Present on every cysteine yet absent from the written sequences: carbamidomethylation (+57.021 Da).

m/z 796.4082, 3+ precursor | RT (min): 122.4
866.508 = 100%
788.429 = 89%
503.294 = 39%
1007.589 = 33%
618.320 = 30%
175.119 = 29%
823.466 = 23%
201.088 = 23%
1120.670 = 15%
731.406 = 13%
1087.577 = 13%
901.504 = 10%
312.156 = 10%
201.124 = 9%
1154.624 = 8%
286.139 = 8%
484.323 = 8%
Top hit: AEAELMVASLDAVDALGLDGATVR, 90%
Formula: C101H171N27O37S
Precursor mass error: -0.9 ppm
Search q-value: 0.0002
Order not shown by the fragments: A1-E2, A3-V13, D14-A15, G20-V23
Peak assignments:
175.119: y1+
503.294: y5+
618.320: y6+
731.406: y7+
788.429: y8+
901.504: y9+
1087.577: y11+
201.088: b2+
201.124: internal SL
286.139: internal DAV
Probable co-eluting peptide: RIDVPELLAILDTAPGEVPVLR [z=3] - y4+ 484.323, b7+ 823.466, y8+ 866.508, b9+ 1007.589, b10+ 1120.670

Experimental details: This one is from Microbacterium sp. Recorded for this sample: strain: HG3. The proteins were cleaved with trypsin. MS/MS acquired on Q Exactive HF.